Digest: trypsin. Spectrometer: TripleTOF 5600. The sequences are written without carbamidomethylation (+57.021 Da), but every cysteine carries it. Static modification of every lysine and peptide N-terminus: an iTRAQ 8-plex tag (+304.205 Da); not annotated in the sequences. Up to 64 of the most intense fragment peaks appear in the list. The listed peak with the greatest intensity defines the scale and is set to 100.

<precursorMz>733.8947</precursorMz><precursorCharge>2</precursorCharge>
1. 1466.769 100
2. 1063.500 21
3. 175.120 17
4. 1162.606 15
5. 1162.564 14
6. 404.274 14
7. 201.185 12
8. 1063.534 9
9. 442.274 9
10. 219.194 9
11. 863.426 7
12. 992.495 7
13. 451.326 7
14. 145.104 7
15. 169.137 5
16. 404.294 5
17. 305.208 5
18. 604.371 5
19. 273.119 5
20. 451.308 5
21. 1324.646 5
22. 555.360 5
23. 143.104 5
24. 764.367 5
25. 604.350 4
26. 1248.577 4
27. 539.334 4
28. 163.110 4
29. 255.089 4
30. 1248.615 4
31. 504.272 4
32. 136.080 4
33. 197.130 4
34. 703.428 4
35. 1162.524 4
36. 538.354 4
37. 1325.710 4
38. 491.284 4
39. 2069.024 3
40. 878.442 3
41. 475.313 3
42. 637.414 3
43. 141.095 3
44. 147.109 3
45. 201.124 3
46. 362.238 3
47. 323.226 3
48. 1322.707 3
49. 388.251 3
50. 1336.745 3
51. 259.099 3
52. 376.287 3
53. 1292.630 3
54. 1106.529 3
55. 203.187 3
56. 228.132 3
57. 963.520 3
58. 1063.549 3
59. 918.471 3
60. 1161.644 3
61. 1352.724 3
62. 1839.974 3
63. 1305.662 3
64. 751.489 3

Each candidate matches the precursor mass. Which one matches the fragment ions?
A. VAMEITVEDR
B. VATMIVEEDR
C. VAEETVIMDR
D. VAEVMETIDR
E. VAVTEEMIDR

D, which is VAEVMETIDR.

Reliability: 99%
Peaks accounted for:
ion	m/z
p	1466.77
y9	1063.50
y1	175.12
b1	404.27
y7	863.43
b3	604.37
y2-NH3	273.12
y6	764.37
y4	504.27
b4	703.43
b2	475.31
a1	376.29
b6	963.52